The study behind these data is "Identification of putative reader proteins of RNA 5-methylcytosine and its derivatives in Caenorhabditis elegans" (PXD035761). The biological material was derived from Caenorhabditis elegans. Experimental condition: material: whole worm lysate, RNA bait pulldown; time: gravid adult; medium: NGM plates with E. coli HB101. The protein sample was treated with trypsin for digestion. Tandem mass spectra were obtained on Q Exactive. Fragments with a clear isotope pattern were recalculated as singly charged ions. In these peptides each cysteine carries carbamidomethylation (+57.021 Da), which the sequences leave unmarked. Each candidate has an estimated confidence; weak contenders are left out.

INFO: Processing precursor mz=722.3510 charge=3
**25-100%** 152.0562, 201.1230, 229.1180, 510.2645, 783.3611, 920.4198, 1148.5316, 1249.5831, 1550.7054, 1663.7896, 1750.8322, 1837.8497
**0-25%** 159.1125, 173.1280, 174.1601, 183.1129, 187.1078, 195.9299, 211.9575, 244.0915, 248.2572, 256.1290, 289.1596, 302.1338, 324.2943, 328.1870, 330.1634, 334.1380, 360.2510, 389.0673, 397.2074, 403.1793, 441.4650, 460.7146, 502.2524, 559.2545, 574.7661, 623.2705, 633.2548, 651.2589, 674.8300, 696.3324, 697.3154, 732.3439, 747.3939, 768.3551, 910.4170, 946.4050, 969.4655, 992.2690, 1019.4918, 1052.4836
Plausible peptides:
- LDVSSISDVTEVHSADSFTR (very high, 99%)
PTMs: none
Molecular formula: C91H145N25O36
Error: +1.3 ppm
Matched intensity: 79%
Protein match: Probable electron transfer flavoprotein subunit alpha, mitochondrial (F27D4.1, Q93615)
Location: 128-147
Protein's organism: Caenorhabditis elegans
Neutral mass: 2164.031 Da
Residues the ladder does not order: L1-D2, A15-D16, S17-R20
Assigned peaks: internal VS-CO = 159.11; internal VS = 187.11; a2+ = 201.12; b2+ = 229.12; internal DVS = 302.13; b3+ = 328.19; internal VTE = 330.16; b4-H2O+ = 397.21; internal SISD = 403.18; y8++ = 460.71; b5+ = 502.25; y4+ = 510.26; y10++ = 574.77; y12++ = 674.83; y6+ = 696.33; y13++ = 732.34; y7+ = 783.36; y17-H2O++ = 910.42; y8+ = 920.42; y9+ = 1019.49; y10+ = 1148.53; y11+ = 1249.58; y14+ = 1550.71; y15+ = 1663.79; y16+ = 1750.83; y17+ = 1837.85